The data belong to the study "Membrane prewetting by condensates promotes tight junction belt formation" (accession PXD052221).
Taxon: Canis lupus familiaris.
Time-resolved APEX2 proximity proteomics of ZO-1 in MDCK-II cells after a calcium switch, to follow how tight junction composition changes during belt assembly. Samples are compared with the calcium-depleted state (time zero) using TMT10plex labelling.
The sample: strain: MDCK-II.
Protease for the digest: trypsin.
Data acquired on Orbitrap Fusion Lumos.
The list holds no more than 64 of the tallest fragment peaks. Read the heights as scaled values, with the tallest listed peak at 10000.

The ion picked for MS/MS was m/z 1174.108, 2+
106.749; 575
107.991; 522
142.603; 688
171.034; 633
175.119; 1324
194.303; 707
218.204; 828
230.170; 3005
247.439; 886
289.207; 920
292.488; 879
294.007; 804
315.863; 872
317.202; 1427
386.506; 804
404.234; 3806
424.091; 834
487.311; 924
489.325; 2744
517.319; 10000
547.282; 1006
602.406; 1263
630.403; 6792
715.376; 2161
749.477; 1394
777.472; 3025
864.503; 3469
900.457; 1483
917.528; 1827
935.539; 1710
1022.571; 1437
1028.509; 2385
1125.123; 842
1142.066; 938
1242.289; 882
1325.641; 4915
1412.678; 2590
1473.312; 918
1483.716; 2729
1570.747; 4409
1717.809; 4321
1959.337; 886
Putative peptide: [TMT6plex]-SSLIFSASPAEGAGGAPAAATER
Match probability: 99%
Formula: C98[13C]4H164N27[15N]O35; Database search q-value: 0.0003
Ions assigned: y1 (175.12) | tag ion (230.17) | a1 (289.21) | b1 (317.20) | b2 (404.23) | a3 (489.33) | b3 (517.32) | y5 (547.28) | a4 (602.41) | b4 (630.40) | y7 (715.38) | a5 (749.48) | b5 (777.47) | b6 (864.50) | y10 (900.46) | b7-H2O (917.53) | b7 (935.54) | b8 (1022.57) | y12 (1028.51) | y15 (1325.64) | y16 (1412.68) | y17 (1483.72) | y18 (1570.75) | y19 (1717.81)